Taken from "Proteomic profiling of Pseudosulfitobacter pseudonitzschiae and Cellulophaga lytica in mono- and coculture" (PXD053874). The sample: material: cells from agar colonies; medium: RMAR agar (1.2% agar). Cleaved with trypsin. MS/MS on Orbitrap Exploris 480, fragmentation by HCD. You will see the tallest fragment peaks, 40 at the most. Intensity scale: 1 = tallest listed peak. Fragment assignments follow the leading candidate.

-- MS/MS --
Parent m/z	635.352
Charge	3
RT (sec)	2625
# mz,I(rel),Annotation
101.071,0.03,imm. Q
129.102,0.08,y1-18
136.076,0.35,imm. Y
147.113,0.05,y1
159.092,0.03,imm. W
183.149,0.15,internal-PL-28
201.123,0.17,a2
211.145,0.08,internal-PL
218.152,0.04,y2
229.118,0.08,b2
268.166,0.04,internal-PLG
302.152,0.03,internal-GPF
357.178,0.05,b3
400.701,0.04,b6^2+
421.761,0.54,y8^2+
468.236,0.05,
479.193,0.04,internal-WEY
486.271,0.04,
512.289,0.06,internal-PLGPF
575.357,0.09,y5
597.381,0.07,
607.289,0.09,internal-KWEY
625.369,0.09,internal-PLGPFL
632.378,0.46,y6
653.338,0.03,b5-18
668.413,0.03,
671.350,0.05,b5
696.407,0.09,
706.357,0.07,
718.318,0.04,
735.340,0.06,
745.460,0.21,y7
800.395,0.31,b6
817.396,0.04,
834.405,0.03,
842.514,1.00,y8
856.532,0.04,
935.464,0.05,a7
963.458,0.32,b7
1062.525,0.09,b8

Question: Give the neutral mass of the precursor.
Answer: That works out to 1903.034 Da: (m/z − 1.00728) × 3.

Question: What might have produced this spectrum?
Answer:
1. DIQKWEYVPLGPFLAK	secure

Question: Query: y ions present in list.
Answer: y1, y2, y5, y6, y7 and y8.

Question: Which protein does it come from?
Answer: fumarylacetoacetase (Celly_2655, F0R9X7, Cellulophaga lytica), residues 247 to 262.